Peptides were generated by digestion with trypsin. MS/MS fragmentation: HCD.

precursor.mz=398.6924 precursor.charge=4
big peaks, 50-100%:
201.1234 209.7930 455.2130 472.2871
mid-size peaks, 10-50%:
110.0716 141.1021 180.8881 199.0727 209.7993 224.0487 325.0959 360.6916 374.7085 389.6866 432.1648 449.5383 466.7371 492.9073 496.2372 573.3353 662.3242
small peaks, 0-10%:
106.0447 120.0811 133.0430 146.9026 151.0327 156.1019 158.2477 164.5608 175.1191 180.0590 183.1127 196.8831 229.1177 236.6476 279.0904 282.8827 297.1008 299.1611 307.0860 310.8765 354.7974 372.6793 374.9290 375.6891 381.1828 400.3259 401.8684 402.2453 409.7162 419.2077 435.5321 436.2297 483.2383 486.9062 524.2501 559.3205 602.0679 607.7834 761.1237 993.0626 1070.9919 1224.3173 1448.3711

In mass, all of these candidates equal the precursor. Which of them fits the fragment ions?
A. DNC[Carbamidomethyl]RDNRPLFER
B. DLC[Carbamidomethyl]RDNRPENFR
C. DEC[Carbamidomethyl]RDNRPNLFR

Option: B; peptide: DLC[Carbamidomethyl]RDNRPENFR.

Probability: 0.99
Annotation: imm. F (120.0811); imm. C(cam) (133.0430); y1 (175.1191); a2 (201.1234); b2 (229.1177); y9^3+ (401.8684); y6^2+ (409.7162); int. C[Carbamidomethyl]RD (432.1648); y3 (436.2297); y10^3+ (455.2130); y7^2+ (466.7371); y11^3+ (492.9073); y8^2+ (524.2501); y5 (662.3242)